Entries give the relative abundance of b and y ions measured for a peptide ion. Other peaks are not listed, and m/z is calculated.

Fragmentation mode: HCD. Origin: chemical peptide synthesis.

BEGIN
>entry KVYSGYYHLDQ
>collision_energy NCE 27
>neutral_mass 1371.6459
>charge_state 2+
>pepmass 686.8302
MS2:
m_z: 147.076 | rel_int: 36 | ann: y1
m_z: 228.171 | rel_int: 30 | ann: b2
m_z: 262.103 | rel_int: 34 | ann: y2
m_z: 375.187 | rel_int: 14 | ann: y3
m_z: 391.234 | rel_int: 14 | ann: b3
m_z: 478.266 | rel_int: 6 | ann: b4
m_z: 499.740 | rel_int: 56 | ann: b8++
m_z: 512.246 | rel_int: 33 | ann: y4
m_z: 535.287 | rel_int: 3 | ann: b5
m_z: 556.282 | rel_int: 27 | ann: b9++
m_z: 573.249 | rel_int: 3 | ann: y9++
m_z: 613.796 | rel_int: 100 | ann: b10++
m_z: 675.310 | rel_int: 17 | ann: y5
m_z: 698.351 | rel_int: 8 | ann: b6
m_z: 838.373 | rel_int: 3 | ann: y6
m_z: 861.414 | rel_int: 19 | ann: b7
m_z: 895.394 | rel_int: 17 | ann: y7
m_z: 982.427 | rel_int: 32 | ann: y8
m_z: 998.473 | rel_int: 24 | ann: b8
m_z: 1111.557 | rel_int: 16 | ann: b9
m_z: 1145.490 | rel_int: 76 | ann: y9
m_z: 1226.584 | rel_int: 8 | ann: b10
m_z: 1244.558 | rel_int: 26 | ann: y10
END

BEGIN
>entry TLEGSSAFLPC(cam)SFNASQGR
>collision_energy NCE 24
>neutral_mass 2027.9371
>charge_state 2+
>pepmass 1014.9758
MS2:
m_z: 175.119 | rel_int: 1 | ann: y1
m_z: 215.139 | rel_int: 3 | ann: b2
m_z: 232.140 | rel_int: 3 | ann: y2
m_z: 344.182 | rel_int: 1 | ann: b3
m_z: 360.199 | rel_int: 2 | ann: y3
m_z: 401.203 | rel_int: 1 | ann: b4
m_z: 447.231 | rel_int: 4 | ann: y4
m_z: 488.235 | rel_int: 2 | ann: b5
m_z: 518.268 | rel_int: 3 | ann: y5
m_z: 562.251 | rel_int: 1 | ann: y10++
m_z: 575.267 | rel_int: 1 | ann: b6
m_z: 618.793 | rel_int: 1 | ann: y11++
m_z: 632.311 | rel_int: 4 | ann: y6
m_z: 646.304 | rel_int: 4 | ann: b7
m_z: 692.327 | rel_int: 3 | ann: y12++
m_z: 771.362 | rel_int: 1 | ann: y14++
m_z: 779.379 | rel_int: 2 | ann: y7
m_z: 793.373 | rel_int: 9 | ann: b8
m_z: 843.389 | rel_int: 1 | ann: y16++
m_z: 866.411 | rel_int: 3 | ann: y8
m_z: 906.457 | rel_int: 11 | ann: b9
m_z: 907.910 | rel_int: 2 | ann: y17++
m_z: 964.452 | rel_int: 1 | ann: y18++
m_z: 1003.509 | rel_int: 1 | ann: b10
m_z: 1026.442 | rel_int: 2 | ann: y9
m_z: 1123.495 | rel_int: 100 | ann: y10
m_z: 1163.540 | rel_int: 1 | ann: b11
m_z: 1236.579 | rel_int: 17 | ann: y11
m_z: 1250.572 | rel_int: 1 | ann: b12
m_z: 1383.647 | rel_int: 12 | ann: y12
m_z: 1397.641 | rel_int: 1 | ann: b13
m_z: 1454.685 | rel_int: 4 | ann: y13
m_z: 1511.683 | rel_int: 1 | ann: b14
m_z: 1541.717 | rel_int: 3 | ann: y14
m_z: 1582.721 | rel_int: 1 | ann: b15
m_z: 1628.749 | rel_int: 1 | ann: y15
m_z: 1685.770 | rel_int: 1 | ann: y16
m_z: 1797.811 | rel_int: 1 | ann: b17
m_z: 1814.813 | rel_int: 1 | ann: y17
END

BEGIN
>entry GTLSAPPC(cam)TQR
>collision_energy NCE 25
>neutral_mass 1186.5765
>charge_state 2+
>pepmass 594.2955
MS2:
m_z: 159.076 | rel_int: 4 | ann: b2
m_z: 175.119 | rel_int: 1 | ann: y1
m_z: 272.160 | rel_int: 2 | ann: b3
m_z: 359.193 | rel_int: 4 | ann: b4
m_z: 379.684 | rel_int: 36 | ann: y6++
m_z: 415.203 | rel_int: 3 | ann: y7++
m_z: 430.230 | rel_int: 8 | ann: b5
m_z: 515.261 | rel_int: 3 | ann: y9++
m_z: 661.309 | rel_int: 6 | ann: y5
m_z: 758.361 | rel_int: 100 | ann: y6
m_z: 829.398 | rel_int: 16 | ann: y7
m_z: 916.431 | rel_int: 23 | ann: y8
m_z: 1029.515 | rel_int: 2 | ann: y9
END

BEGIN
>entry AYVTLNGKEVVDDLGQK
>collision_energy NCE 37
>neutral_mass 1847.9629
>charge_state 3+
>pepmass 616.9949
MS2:
m_z: 147.113 | rel_int: 34 | ann: y1
m_z: 235.108 | rel_int: 100 | ann: b2
m_z: 275.171 | rel_int: 12 | ann: y2
m_z: 332.193 | rel_int: 40 | ann: y3
m_z: 334.176 | rel_int: 5 | ann: b3
m_z: 435.224 | rel_int: 6 | ann: b4
m_z: 445.277 | rel_int: 61 | ann: y4
m_z: 560.304 | rel_int: 30 | ann: y5
m_z: 565.806 | rel_int: 6 | ann: y10++
m_z: 594.317 | rel_int: 7 | ann: y11++
m_z: 645.340 | rel_int: 3 | ann: b12++
m_z: 651.338 | rel_int: 17 | ann: y12++
m_z: 675.331 | rel_int: 47 | ann: y6
m_z: 707.880 | rel_int: 12 | ann: y13++
m_z: 758.404 | rel_int: 17 | ann: y14++
m_z: 759.396 | rel_int: 6 | ann: b14++
m_z: 774.399 | rel_int: 48 | ann: y7
m_z: 807.938 | rel_int: 10 | ann: y15++
m_z: 873.468 | rel_int: 32 | ann: y8
m_z: 976.510 | rel_int: 6 | ann: b9
m_z: 1002.510 | rel_int: 39 | ann: y9
m_z: 1075.578 | rel_int: 4 | ann: b10
m_z: 1130.605 | rel_int: 6 | ann: y10
m_z: 1187.627 | rel_int: 11 | ann: y11
m_z: 1301.670 | rel_int: 12 | ann: y12
END

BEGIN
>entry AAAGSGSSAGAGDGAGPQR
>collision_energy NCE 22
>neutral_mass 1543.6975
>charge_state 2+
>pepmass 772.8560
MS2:
m_z: 457.252 | rel_int: 41 | ann: y4
m_z: 585.310 | rel_int: 29 | ann: y6
m_z: 637.790 | rel_int: 26 | ann: y15++
m_z: 660.295 | rel_int: 46 | ann: b9
m_z: 666.300 | rel_int: 37 | ann: y16++
m_z: 700.337 | rel_int: 31 | ann: y7
m_z: 701.819 | rel_int: 75 | ann: y17++
m_z: 757.359 | rel_int: 58 | ann: y8
m_z: 788.353 | rel_int: 33 | ann: b11
m_z: 828.396 | rel_int: 45 | ann: y9
m_z: 885.417 | rel_int: 100 | ann: y10
m_z: 956.454 | rel_int: 53 | ann: y11
m_z: 1043.486 | rel_int: 29 | ann: y12
m_z: 1088.460 | rel_int: 28 | ann: b15
m_z: 1130.518 | rel_int: 24 | ann: y13
m_z: 1187.540 | rel_int: 25 | ann: y14
END

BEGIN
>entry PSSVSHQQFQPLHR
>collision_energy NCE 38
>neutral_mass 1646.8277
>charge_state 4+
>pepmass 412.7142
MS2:
m_z: 156.593 | rel_int: 4 | ann: y2++
m_z: 175.119 | rel_int: 73 | ann: y1
m_z: 185.092 | rel_int: 19 | ann: b2
m_z: 261.661 | rel_int: 15 | ann: y4++
m_z: 298.145 | rel_int: 4 | ann: b6++
m_z: 312.178 | rel_int: 56 | ann: y2
m_z: 362.175 | rel_int: 20 | ann: b7++
m_z: 371.193 | rel_int: 14 | ann: b4
m_z: 425.262 | rel_int: 30 | ann: y3
m_z: 426.204 | rel_int: 28 | ann: b8++
m_z: 499.738 | rel_int: 4 | ann: b9++
m_z: 522.315 | rel_int: 100 | ann: y4
m_z: 595.283 | rel_int: 11 | ann: b6
m_z: 723.342 | rel_int: 5 | ann: b7
m_z: 797.442 | rel_int: 5 | ann: y6
m_z: 851.401 | rel_int: 7 | ann: b8
m_z: 1053.559 | rel_int: 4 | ann: y8
END

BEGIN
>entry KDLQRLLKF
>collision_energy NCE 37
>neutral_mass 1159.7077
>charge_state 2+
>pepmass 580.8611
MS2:
m_z: 166.086 | rel_int: 70 | ann: y1
m_z: 244.129 | rel_int: 11 | ann: b2
m_z: 294.181 | rel_int: 29 | ann: y2
m_z: 498.322 | rel_int: 24 | ann: b8++
m_z: 676.450 | rel_int: 17 | ann: y5
m_z: 754.457 | rel_int: 22 | ann: b6
m_z: 804.509 | rel_int: 21 | ann: y6
m_z: 867.541 | rel_int: 100 | ann: b7
m_z: 917.593 | rel_int: 51 | ann: y7
m_z: 1032.620 | rel_int: 88 | ann: y8
END

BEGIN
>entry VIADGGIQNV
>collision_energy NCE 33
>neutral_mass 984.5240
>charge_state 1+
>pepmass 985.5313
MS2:
m_z: 118.086 | rel_int: 10 | ann: y1
m_z: 213.160 | rel_int: 43 | ann: b2
m_z: 232.129 | rel_int: 13 | ann: y2
m_z: 284.197 | rel_int: 12 | ann: b3
m_z: 360.188 | rel_int: 37 | ann: y3
m_z: 399.224 | rel_int: 16 | ann: b4
m_z: 456.245 | rel_int: 16 | ann: b5
m_z: 473.272 | rel_int: 3 | ann: y4
m_z: 513.267 | rel_int: 100 | ann: b6
m_z: 530.293 | rel_int: 2 | ann: y5
m_z: 587.315 | rel_int: 2 | ann: y6
m_z: 626.351 | rel_int: 25 | ann: b7
m_z: 754.409 | rel_int: 8 | ann: b8
m_z: 773.379 | rel_int: 4 | ann: y8
m_z: 868.452 | rel_int: 4 | ann: b9
m_z: 886.463 | rel_int: 1 | ann: y9
END

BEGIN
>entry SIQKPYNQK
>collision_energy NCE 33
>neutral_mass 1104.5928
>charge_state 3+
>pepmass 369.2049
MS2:
m_z: 147.113 | rel_int: 29 | ann: y1
m_z: 195.111 | rel_int: 6 | ann: y3++
m_z: 201.123 | rel_int: 17 | ann: b2
m_z: 275.171 | rel_int: 9 | ann: y2
m_z: 325.169 | rel_int: 9 | ann: y5++
m_z: 389.214 | rel_int: 33 | ann: y3
m_z: 389.216 | rel_int: 33 | ann: y6++
m_z: 552.278 | rel_int: 18 | ann: y4
m_z: 649.330 | rel_int: 100 | ann: y5
m_z: 777.425 | rel_int: 11 | ann: y6
END

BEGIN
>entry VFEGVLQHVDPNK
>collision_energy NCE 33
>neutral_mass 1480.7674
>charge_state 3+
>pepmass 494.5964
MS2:
m_z: 131.081 | rel_int: 2 | ann: y2++
m_z: 147.113 | rel_int: 19 | ann: y1
m_z: 247.144 | rel_int: 23 | ann: b2
m_z: 261.156 | rel_int: 13 | ann: y2
m_z: 355.185 | rel_int: 4 | ann: y6++
m_z: 358.208 | rel_int: 100 | ann: y3
m_z: 376.187 | rel_int: 2 | ann: b3
m_z: 419.214 | rel_int: 4 | ann: y7++
m_z: 433.208 | rel_int: 4 | ann: b4
m_z: 473.235 | rel_int: 15 | ann: y4
m_z: 475.756 | rel_int: 13 | ann: y8++
m_z: 525.291 | rel_int: 4 | ann: y9++
m_z: 553.801 | rel_int: 24 | ann: y10++
m_z: 572.304 | rel_int: 11 | ann: y5
m_z: 618.323 | rel_int: 26 | ann: y11++
m_z: 691.857 | rel_int: 11 | ann: y12++
m_z: 709.363 | rel_int: 25 | ann: y6
m_z: 837.421 | rel_int: 10 | ann: y7
m_z: 910.478 | rel_int: 2 | ann: b8
m_z: 950.505 | rel_int: 16 | ann: y8
m_z: 1106.595 | rel_int: 7 | ann: y10
END

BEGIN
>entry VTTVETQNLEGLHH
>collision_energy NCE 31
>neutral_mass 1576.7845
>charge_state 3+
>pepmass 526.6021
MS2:
m_z: 156.077 | rel_int: 35 | ann: y1
m_z: 201.123 | rel_int: 100 | ann: b2
m_z: 232.124 | rel_int: 3 | ann: y4++
m_z: 293.136 | rel_int: 26 | ann: y2
m_z: 296.646 | rel_int: 2 | ann: y5++
m_z: 302.171 | rel_int: 7 | ann: b3
m_z: 353.188 | rel_int: 7 | ann: y6++
m_z: 401.239 | rel_int: 4 | ann: b4
m_z: 406.220 | rel_int: 6 | ann: y3
m_z: 410.209 | rel_int: 7 | ann: y7++
m_z: 463.241 | rel_int: 80 | ann: y4
m_z: 474.238 | rel_int: 5 | ann: y8++
m_z: 524.762 | rel_int: 18 | ann: y9++
m_z: 530.282 | rel_int: 7 | ann: b5
m_z: 589.283 | rel_int: 24 | ann: y10++
m_z: 592.284 | rel_int: 82 | ann: y5
m_z: 631.330 | rel_int: 3 | ann: b6
m_z: 638.818 | rel_int: 16 | ann: y11++
m_z: 689.341 | rel_int: 22 | ann: y12++
m_z: 705.368 | rel_int: 31 | ann: y6
m_z: 739.865 | rel_int: 12 | ann: y13++
m_z: 759.388 | rel_int: 3 | ann: b7
m_z: 819.411 | rel_int: 40 | ann: y7
m_z: 873.431 | rel_int: 5 | ann: b8
m_z: 947.469 | rel_int: 10 | ann: y8
m_z: 986.515 | rel_int: 1 | ann: b9
m_z: 1048.517 | rel_int: 23 | ann: y9
m_z: 1177.560 | rel_int: 21 | ann: y10
m_z: 1276.628 | rel_int: 2 | ann: y11
END

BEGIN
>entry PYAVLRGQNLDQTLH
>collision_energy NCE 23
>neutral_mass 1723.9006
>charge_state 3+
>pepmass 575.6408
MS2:
m_z: 156.077 | rel_int: 23 | ann: y1
m_z: 261.123 | rel_int: 22 | ann: b2
m_z: 269.161 | rel_int: 2 | ann: y2
m_z: 332.160 | rel_int: 9 | ann: b3
m_z: 350.711 | rel_int: 2 | ann: b6++
m_z: 370.208 | rel_int: 1 | ann: y3
m_z: 431.229 | rel_int: 3 | ann: b4
m_z: 443.251 | rel_int: 2 | ann: b8++
m_z: 498.267 | rel_int: 2 | ann: y4
m_z: 500.272 | rel_int: 2 | ann: b9++
m_z: 556.814 | rel_int: 1 | ann: b10++
m_z: 591.305 | rel_int: 3 | ann: y10++
m_z: 613.294 | rel_int: 4 | ann: y5
m_z: 614.328 | rel_int: 4 | ann: b11++
m_z: 647.847 | rel_int: 14 | ann: y11++
m_z: 678.357 | rel_int: 3 | ann: b12++
m_z: 697.381 | rel_int: 16 | ann: y12++
m_z: 726.378 | rel_int: 1 | ann: y6
m_z: 728.881 | rel_int: 6 | ann: b13++
m_z: 732.900 | rel_int: 100 | ann: y13++
m_z: 785.423 | rel_int: 2 | ann: b14++
m_z: 814.431 | rel_int: 40 | ann: y14++
m_z: 840.421 | rel_int: 2 | ann: y7
m_z: 999.537 | rel_int: 1 | ann: b9
m_z: 1025.501 | rel_int: 1 | ann: y9
m_z: 1112.621 | rel_int: 1 | ann: b10
m_z: 1227.648 | rel_int: 1 | ann: b11
END

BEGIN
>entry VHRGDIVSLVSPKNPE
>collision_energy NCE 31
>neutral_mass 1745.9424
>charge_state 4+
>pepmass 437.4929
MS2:
m_z: 148.060 | rel_int: 13 | ann: y1
m_z: 197.121 | rel_int: 1 | ann: b3++
m_z: 237.135 | rel_int: 4 | ann: b2
m_z: 245.113 | rel_int: 44 | ann: y2
m_z: 283.146 | rel_int: 27 | ann: b5++
m_z: 292.656 | rel_int: 48 | ann: y5++
m_z: 336.172 | rel_int: 11 | ann: y6++
m_z: 339.688 | rel_int: 26 | ann: b6++
m_z: 359.156 | rel_int: 22 | ann: y3
m_z: 388.556 | rel_int: 5 | ann: b11+++
m_z: 389.222 | rel_int: 40 | ann: b7++
m_z: 393.236 | rel_int: 1 | ann: b3
m_z: 432.738 | rel_int: 100 | ann: b8++
m_z: 487.251 | rel_int: 18 | ann: y4
m_z: 489.280 | rel_int: 45 | ann: b9++
m_z: 538.814 | rel_int: 5 | ann: b10++
m_z: 565.284 | rel_int: 24 | ann: b5
m_z: 582.330 | rel_int: 3 | ann: b11++
m_z: 584.304 | rel_int: 65 | ann: y5
m_z: 671.336 | rel_int: 33 | ann: y6
m_z: 678.368 | rel_int: 36 | ann: b6
m_z: 751.926 | rel_int: 1 | ann: b14++
m_z: 770.404 | rel_int: 1 | ann: y7
m_z: 777.437 | rel_int: 16 | ann: b7
m_z: 864.469 | rel_int: 40 | ann: b8
m_z: 977.553 | rel_int: 24 | ann: b9
m_z: 1076.621 | rel_int: 1 | ann: b10
m_z: 1163.653 | rel_int: 2 | ann: b11
END

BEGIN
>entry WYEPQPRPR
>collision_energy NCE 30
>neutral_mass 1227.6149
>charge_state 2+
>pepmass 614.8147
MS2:
m_z: 175.119 | rel_int: 11 | ann: y1
m_z: 272.172 | rel_int: 11 | ann: y2
m_z: 350.150 | rel_int: 22 | ann: b2
m_z: 375.722 | rel_int: 100 | ann: y6++
m_z: 440.243 | rel_int: 22 | ann: y7++
m_z: 479.193 | rel_int: 13 | ann: b3
m_z: 521.775 | rel_int: 14 | ann: y8++
m_z: 525.326 | rel_int: 16 | ann: y4
m_z: 704.304 | rel_int: 2 | ann: b5
m_z: 750.437 | rel_int: 45 | ann: y6
m_z: 879.480 | rel_int: 13 | ann: y7
m_z: 957.458 | rel_int: 7 | ann: b7
m_z: 1042.543 | rel_int: 8 | ann: y8
END